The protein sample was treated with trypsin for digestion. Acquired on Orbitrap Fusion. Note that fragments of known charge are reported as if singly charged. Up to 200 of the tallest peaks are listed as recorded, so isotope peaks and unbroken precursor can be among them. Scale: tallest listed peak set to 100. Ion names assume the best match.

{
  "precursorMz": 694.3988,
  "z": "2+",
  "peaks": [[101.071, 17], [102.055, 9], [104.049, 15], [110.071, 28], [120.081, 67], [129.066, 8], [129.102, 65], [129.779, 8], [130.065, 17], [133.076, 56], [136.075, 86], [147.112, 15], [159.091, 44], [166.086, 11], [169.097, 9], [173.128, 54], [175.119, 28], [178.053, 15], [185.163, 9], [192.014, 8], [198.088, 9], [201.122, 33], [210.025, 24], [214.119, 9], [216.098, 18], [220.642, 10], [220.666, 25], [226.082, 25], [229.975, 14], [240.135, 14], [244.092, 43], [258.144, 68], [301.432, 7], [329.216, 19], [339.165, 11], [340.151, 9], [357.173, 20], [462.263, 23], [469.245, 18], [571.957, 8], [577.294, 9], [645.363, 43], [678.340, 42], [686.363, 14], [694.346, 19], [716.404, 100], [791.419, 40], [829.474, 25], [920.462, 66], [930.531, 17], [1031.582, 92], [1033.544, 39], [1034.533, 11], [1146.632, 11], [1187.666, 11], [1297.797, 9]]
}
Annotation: 173.128 = a2 | 175.119 = y1 | 201.122 = b2 | 240.135 = b3-H2O | 258.144 = b3 | 645.363 = y7 | 716.404 = y8 | 829.474 = y9 | 930.531 = y10 | 1031.582 = y11 | 1187.666 = y13
Candidate: SLGVTTIAGAALSAR
Reliability: 99%
Monoisotopic mass: 1386.7831 Da
Explained intensity: 32%
Neutral mass: 1386.783 Da